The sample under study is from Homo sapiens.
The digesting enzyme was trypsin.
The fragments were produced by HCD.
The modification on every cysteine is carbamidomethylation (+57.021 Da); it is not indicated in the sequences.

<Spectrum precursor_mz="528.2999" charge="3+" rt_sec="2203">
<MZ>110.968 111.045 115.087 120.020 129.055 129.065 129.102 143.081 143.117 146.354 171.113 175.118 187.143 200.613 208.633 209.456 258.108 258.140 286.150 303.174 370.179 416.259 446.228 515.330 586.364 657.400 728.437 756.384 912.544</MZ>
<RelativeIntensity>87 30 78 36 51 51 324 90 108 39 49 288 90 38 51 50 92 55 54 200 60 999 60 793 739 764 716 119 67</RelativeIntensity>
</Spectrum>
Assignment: LKEQQEVAAAVIQR
Probability correct: 0.98
Could also be: n/a
Molecular formula: C68H119N21O22
Monoisotopic mass: 1581.8839 Da
Protein's organism: Homo sapiens
Labelled peaks: 416.259 (y(3)); 515.330 (y(4)); 657.400 (y(6)); 586.364 (y(5)); 728.437 (y(7)); 175.118 (y(1)); 303.174 (y(2)); 756.384 (b(6)); 143.117 (int VA-CO); 258.108 (int EQ); 143.081 (int AA); 115.087 (int AA-CO); 370.179 (b(6)-NH3++); 286.150 (y(2)-NH3); 208.633 (y(3)++); 171.113 (int VA)